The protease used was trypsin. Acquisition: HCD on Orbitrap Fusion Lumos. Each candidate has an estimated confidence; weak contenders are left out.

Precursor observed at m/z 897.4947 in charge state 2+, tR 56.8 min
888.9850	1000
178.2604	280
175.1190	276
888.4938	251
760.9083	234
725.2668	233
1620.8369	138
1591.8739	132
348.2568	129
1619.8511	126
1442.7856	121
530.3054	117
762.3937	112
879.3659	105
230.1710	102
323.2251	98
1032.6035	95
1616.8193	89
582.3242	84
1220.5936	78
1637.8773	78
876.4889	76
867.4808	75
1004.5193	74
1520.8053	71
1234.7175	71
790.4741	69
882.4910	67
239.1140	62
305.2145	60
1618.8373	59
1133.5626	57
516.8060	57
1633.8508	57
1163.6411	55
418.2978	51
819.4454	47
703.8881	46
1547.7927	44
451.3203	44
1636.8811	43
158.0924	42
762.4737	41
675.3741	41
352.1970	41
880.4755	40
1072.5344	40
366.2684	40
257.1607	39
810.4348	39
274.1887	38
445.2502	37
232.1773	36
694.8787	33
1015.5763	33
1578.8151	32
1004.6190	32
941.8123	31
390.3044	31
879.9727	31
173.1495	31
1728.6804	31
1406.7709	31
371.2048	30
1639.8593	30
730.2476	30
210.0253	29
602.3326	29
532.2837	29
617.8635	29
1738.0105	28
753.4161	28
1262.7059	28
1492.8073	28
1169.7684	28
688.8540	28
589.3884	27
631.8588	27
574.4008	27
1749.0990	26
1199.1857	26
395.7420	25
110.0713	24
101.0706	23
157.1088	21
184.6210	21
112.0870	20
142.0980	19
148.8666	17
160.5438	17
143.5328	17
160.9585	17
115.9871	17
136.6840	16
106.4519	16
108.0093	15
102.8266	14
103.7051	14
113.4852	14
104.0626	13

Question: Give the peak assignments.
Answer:
888.9850 p-NH3²⁺
175.1190 y1
888.4938 p-H2O²⁺
760.9083 b11²⁺
762.3937 y7
1032.6035 b6
582.3242 b7²⁺
1220.5936 y11
1004.5193 y9
1520.8053 b11
1234.7175 a8
790.4741 b4
305.2145 whole tag
1133.5626 y10
516.8060 b6²⁺
1163.6411 b7
418.2978 b1
703.8881 b10²⁺
158.0924 y1-NH3
762.4737 a4
675.3741 b9²⁺
257.1607 y2-NH3
810.4348 b12²⁺
274.1887 y2
445.2502 y4
694.8787 b10-H2O²⁺
1015.5763 b6-NH3
390.3044 a1
1406.7709 b10
371.2048 y3-NH3
532.2837 y5
1262.7059 b8
1492.8073 a11
688.8540 y12²⁺
631.8588 b8²⁺
574.4008 b2
157.1088 y1-H2O
112.0870 immonium R-NH3

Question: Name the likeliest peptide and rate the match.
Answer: [+304.2071]-LRSELEMVSGNVR (99%)

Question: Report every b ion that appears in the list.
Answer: b1, b2, b4, b6, b7, b8, b9, b10, b11 and b12.